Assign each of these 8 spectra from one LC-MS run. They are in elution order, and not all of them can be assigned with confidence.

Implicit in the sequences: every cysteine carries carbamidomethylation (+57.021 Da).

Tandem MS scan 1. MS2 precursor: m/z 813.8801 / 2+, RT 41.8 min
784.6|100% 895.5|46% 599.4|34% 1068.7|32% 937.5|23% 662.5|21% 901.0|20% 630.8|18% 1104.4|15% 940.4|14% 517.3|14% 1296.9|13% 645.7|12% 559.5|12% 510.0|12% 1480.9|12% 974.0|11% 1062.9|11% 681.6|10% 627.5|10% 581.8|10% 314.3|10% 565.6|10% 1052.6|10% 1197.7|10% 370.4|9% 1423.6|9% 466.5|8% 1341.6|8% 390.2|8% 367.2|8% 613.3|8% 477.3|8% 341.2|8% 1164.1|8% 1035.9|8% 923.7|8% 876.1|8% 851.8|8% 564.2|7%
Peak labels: 517.3 (y_5), 784.6 (y_8), 1068.7 (y_11), 1197.7 (y_12), 599.4 (y_12²⁺), 1341.6 (y_14), 559.5 (b_6), 1423.6 (b_15), 1480.9 (b_16), 314.3 (y_3-H2O), 895.5 (y_9-NH3), 662.5 (y_14-H2O²⁺)
Putative IDs:
#1 GPMGSEGVQGPP(ox)GQQGK	moderate, 65%

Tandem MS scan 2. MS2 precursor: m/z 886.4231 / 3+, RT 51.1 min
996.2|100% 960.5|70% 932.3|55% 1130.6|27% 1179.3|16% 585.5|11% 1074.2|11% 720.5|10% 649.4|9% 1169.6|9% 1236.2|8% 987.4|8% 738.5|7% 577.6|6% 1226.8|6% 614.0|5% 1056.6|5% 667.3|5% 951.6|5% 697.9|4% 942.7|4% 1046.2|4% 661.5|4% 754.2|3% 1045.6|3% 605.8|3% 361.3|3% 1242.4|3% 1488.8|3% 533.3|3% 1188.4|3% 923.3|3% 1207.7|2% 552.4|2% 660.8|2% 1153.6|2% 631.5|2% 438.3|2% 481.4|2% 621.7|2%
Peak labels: 361.3 (y_3), 1056.6 (y_10), 1169.6 (y_11), 585.5 (y_11²⁺), 1226.8 (y_12), 614.0 (y_12²⁺), 932.3 (y_20²⁺), 960.5 (y_21²⁺), 996.2 (y_22²⁺), 1074.2 (y_24²⁺), 1130.6 (y_25²⁺), 754.2 (y_25³⁺), 1179.3 (y_26²⁺), 1207.7 (y_27²⁺), 1236.2 (y_28²⁺), 667.3 (b_8), 738.5 (b_9), 1488.8 (b_19), 1242.4 (b_29²⁺), 951.6 (y_21-H2O²⁺), 720.5 (b_9-H2O), 649.4 (b_8-H2O or y_13²⁺)
Putative IDs:
#1 GEGGPP(ox)GVAGPP(ox)GGSGPAGP(ox)P(ox)GP(ox)QGVKGER	weak, 60%
#2 GEGGPP(ox)GVAGPP(ox)GGSGP(ox)AGPP(ox)GP(ox)QGVKGER	very weak, 5%
Same sequence; the site is what is uncertain.

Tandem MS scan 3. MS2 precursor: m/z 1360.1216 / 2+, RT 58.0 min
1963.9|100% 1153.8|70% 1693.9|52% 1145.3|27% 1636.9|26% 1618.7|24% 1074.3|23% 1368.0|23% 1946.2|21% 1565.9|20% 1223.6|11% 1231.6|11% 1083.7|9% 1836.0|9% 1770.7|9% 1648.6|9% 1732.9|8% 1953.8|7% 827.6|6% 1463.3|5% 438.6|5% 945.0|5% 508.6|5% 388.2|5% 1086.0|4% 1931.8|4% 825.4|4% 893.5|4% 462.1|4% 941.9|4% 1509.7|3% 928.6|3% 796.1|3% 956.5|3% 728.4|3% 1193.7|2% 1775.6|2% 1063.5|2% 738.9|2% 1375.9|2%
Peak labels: 388.2 (y_4), 1083.7 (y_12), 1963.9 (y_22), 1153.8 (y_25²⁺), 1193.7 (b_13), 1565.9 (b_17), 1636.9 (b_18), 1693.9 (b_19), 1074.3 (b_24²⁺), 1509.7 (y_17-NH3), 1946.2 (y_22-H2O), 1618.7 (b_18-H2O), 728.4 (a_8)
Putative IDs:
#1 GAP(ox)GDRGEP(ox)GPP(ox)GPAGFAGPP(ox)GADGQP(ox)GAK	very weak, 30%

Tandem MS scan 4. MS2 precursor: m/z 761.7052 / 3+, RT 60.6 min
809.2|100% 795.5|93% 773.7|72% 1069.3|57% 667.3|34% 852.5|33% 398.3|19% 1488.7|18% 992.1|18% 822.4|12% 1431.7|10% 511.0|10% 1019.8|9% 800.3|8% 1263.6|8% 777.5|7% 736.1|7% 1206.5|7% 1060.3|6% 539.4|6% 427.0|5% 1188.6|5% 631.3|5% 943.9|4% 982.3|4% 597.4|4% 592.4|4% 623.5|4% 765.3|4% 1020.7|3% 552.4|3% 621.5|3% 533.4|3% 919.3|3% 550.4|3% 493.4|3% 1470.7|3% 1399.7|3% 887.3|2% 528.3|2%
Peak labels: 528.3 (y_5), 795.5 (y_8), 852.5 (y_9), 511.0 (y_11²⁺), 539.4 (y_12²⁺), 773.7 (y_18²⁺), 809.2 (y_19²⁺), 992.1 (y_23²⁺), 667.3 (b_8), 1206.5 (b_15), 1263.6 (b_16), 1431.7 (b_18), 1019.8 (b_25²⁺), 1069.3 (b_26²⁺), 1188.6 (b_15-H2O), 623.5 (b_16-H2O²⁺), 398.3 (b_5 or y_8²⁺), 800.3 (y_19-H2O²⁺ or y_19-NH3²⁺), 1488.7 (y_17 or b_19)
Putative IDs:
#1 GEGGPP(ox)GVAGPP(ox)GGSGPAGPP(ox)GPQGVK	very weak, 25%
#2 GEGGP(ox)PGVAGPP(ox)GGSGPAGPP(ox)GPQGVK	very weak, 5%
Same sequence; the site is what is uncertain.

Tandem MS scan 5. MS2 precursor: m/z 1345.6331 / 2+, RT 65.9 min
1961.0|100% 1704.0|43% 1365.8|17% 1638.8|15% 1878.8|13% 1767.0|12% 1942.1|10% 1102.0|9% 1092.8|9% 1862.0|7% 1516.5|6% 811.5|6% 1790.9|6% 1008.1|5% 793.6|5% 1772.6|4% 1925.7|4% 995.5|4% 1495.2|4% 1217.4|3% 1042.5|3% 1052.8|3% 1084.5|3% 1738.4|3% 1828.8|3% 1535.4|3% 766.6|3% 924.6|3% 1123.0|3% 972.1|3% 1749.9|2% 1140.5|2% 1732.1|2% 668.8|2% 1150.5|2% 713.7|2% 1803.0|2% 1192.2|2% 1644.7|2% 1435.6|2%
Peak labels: 811.5 (y_9), 924.6 (y_10), 995.5 (y_11), 1052.8 (y_12), 1365.8 (y_15), 1704.0 (y_19), 1790.9 (y_20), 1961.0 (y_22), 1102.0 (y_25²⁺), 1638.8 (b_18), 1767.0 (b_20), 793.6 (y_9-H2O), 972.1 (y_22-H2O²⁺), 1092.8 (y_25-H2O²⁺), 1140.5 (b_13-NH3), 1749.9 (b_20-NH3), 1862.0 (b_21-H2O)
Putative IDs:
#1 GFP(ox)GNP(ox)GAP(ox)GSP(ox)GPAGQQGAIGSP(ox)GPAGPR	very weak, 30%

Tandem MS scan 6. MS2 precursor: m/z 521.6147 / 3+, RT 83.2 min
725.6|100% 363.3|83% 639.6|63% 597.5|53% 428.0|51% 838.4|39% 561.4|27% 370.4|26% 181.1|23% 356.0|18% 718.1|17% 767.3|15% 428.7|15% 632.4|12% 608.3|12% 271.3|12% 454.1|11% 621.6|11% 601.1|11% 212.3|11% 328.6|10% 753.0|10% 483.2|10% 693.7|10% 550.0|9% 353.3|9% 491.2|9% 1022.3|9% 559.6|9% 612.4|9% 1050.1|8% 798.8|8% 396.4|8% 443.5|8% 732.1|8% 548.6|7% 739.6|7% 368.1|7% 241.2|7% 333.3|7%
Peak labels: 612.4 (y_6), 725.6 (y_7), 363.3 (y_7²⁺), 597.5 (y_13²⁺), 718.1 (y_16²⁺), 370.4 (b_5), 483.2 (b_6), 639.6 (b_8), 356.0 (b_9²⁺), 767.3 (b_10), 838.4 (b_11), 561.4 (b_14²⁺)
Putative IDs:
#1 GAAGLP(ox)GVAGAP(ox)GLP(ox)GPR	very weak, 35%

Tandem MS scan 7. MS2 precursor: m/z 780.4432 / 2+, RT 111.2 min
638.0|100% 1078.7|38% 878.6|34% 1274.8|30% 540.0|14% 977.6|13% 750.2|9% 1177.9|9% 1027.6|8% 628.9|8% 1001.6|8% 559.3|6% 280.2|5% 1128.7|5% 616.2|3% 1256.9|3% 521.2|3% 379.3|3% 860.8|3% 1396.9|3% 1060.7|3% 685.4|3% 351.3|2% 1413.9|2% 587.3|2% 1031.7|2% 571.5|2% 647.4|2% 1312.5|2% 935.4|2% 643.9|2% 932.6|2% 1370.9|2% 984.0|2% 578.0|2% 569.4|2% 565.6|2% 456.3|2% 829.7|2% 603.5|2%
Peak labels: 559.3 (y_5), 878.6 (y_7), 977.6 (y_8), 1078.7 (y_9), 540.0 (y_9²⁺), 1177.9 (y_10), 1274.8 (y_11), 638.0 (y_11²⁺), 1001.6 (b_8), 1413.9 (b_12), 1060.7 (y_9-H2O), 1256.9 (y_11-H2O), 628.9 (y_11-H2O²⁺), 1370.9 (y_12-NH3), 1396.9 (b_12-NH3)
Putative IDs:
#1 (carb)-EIPVTVYRPTLTK	strong, 85%
PTMs: carbamylation on the N-terminus
Precursor error: -0.0 ppm
Intensity explained: 79%
Protein match: Isoform 3 of Periostin (POSTN, Q15063-3)

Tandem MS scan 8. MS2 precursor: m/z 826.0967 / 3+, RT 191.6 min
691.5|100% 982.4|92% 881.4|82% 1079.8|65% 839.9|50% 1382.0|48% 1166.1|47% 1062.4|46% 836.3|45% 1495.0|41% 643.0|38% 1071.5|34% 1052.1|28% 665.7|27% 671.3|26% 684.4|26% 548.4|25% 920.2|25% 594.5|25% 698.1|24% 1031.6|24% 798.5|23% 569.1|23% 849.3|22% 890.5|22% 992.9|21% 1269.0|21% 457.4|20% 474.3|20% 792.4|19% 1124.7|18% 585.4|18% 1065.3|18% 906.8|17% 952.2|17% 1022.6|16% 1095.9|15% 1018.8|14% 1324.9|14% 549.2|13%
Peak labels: 594.5 (y_5), 881.4 (y_8), 982.4 (y_9), 548.4 (y_10²⁺), 1031.6 (y_20²⁺), 1079.8 (y_21²⁺), 585.4 (b_6), 1269.0 (b_13), 1382.0 (b_14), 691.5 (b_14²⁺), 1495.0 (b_15), 798.5 (b_16²⁺), 849.3 (b_17²⁺), 906.8 (b_18²⁺), 992.9 (b_20²⁺), 1022.6 (y_20-H2O²⁺), 839.9 (b_17-H2O²⁺)
Putative IDs:
#1 GLFPAVLNLASNALITTN(deam)ATCGEK	strong, 85%
PTMs: deamidation on N18
Precursor error: +0.1 ppm
Intensity explained: 54%
Protein match: Laminin subunit alpha-2 (LAMA2, P24043)

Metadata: Material from Homo sapiens was analysed. Sequential compartmental extraction to enrich ECM; urea solubilisation, reduction, alkylation, PNGaseF deglycosylation, LysC and trypsin digestion, C18 desalting; LC-MS/MS on Q Exactive. Experimental condition: material: fallopian tube (proximal); clinical group: healthy; extract: ECM-enriched fraction. Digestion was done with trypsin. Instrument of acquisition: Q Exactive. MS2 resolution: low (0.5 m/z tolerance).